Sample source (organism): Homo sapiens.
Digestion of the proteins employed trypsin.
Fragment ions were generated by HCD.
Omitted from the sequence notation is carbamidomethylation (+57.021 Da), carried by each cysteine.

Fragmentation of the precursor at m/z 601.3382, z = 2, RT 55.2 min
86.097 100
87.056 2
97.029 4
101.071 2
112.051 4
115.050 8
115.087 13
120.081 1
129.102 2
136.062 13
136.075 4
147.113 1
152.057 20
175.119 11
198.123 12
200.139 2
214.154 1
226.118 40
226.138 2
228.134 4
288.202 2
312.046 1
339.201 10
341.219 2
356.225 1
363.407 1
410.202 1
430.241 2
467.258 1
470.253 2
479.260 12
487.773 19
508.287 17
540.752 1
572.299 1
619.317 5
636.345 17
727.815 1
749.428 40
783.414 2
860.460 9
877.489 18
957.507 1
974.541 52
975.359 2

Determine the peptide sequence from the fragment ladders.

Precursor at m/z 601.3382 and 2+, hence neutral mass 1200.662 Da.

Reading the y ions from the C-terminus, with water plus a proton (19.018) as the start:
y1 175.119: +156.101 = R
y2 288.202: +113.083 = L/I
y4 508.287: +220.085 = maybe G + Y; order not shown
y5 636.345: +128.058 = Q
y6 749.428: +113.083 = L/I
y7 877.489: +128.061 = Q
y8 974.541: +97.052 = P
Interval from the last y ion to the full peptide (MH+): 227.13 = maybe A + R, or L/I + N, or Q + V; order not shown

b ions read from the N-terminal end; the starting point is a proton (1.007):
b(n) 115.050: +114.043 = tentatively N, or G + G
b(n) 228.134: +113.084 = L/I

Result: {114.043}LPQLQ{220.085}LR, incomplete where a mass is shown. Read L as L or I.

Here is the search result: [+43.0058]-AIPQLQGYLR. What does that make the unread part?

114.043 = [+43.0058]-A (calculated 114.043)
220.085 = GY (calculated 220.085)
The whole peptide comes to 1200.662 Da, against 1200.662 measured.

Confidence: 0.99
Matched peaks: immonium L/I at 86.097, y8 at 974.541, y6 at 749.428, int. PQ at 226.118, y8²⁺ at 487.773, y7 at 877.489, y5 at 636.345, y4 at 508.287, int. PQ-CO at 198.123, y8-NH3²⁺ at 479.260, y1 at 175.119, int. IPQ at 339.201, y7-NH3 at 860.460, b1 at 115.050, y5-NH3 at 619.317, b2 at 228.134, immonium Y at 136.075, a2 at 200.139, a1 at 87.056, y2 at 288.202, immonium Q at 101.071, y8-NH3 at 957.507, int. PQLQ at 467.258